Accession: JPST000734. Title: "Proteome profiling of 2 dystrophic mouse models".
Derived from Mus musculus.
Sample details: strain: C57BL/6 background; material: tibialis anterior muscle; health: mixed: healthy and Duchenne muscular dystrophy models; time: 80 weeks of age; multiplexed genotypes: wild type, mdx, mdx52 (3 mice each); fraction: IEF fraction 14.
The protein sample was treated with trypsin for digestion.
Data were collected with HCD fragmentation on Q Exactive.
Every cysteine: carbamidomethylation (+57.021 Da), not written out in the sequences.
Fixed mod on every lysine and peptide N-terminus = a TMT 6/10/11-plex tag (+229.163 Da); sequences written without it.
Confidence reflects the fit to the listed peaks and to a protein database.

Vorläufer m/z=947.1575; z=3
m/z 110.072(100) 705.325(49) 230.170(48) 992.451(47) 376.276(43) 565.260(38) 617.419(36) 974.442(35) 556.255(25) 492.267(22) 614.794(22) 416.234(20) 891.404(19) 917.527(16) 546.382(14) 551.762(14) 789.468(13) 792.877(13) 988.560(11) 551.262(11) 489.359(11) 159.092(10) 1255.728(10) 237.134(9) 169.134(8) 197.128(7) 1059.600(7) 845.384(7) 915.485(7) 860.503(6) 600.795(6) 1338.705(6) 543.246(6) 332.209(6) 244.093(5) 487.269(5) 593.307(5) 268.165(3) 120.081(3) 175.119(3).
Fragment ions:
imm H 110.072
imm W 159.092
internal PV-CO 169.134
internal PV 197.128
whole tag 230.170
internal HV 237.134
internal QD 244.093
internal PVA 268.165
y1 376.276
b2 416.234
y2 489.359
y3 546.382
b8-H2O++ 556.255
b8++ 565.260
b9++ 614.794
y4 617.419
b5 705.325
y6 789.468
b12++ 792.877
y7 860.503
b6 891.404
y8 917.527
b7-H2O 974.442
y9 988.560
b7 992.451
y10 1059.600
y12 1255.728
Matches:
  ADSSDWTHVLQDPVAAGAGDAGLK, 99%
Chemical formula: C118[13C]8H197N31[15N]2O41
Theoretical neutral mass: 2838.4554 Da
Precursor mass error: -1.7 ppm
Share of listed intensity explained: 86%
Bonds covered: 16 of 23
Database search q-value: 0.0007
Organism: Mus musculus
Measured neutral mass: 2838.451 Da
Residues whose order the peaks leave open: A1-D2, S3-D5, L10-D12, P13-V14, G19-D20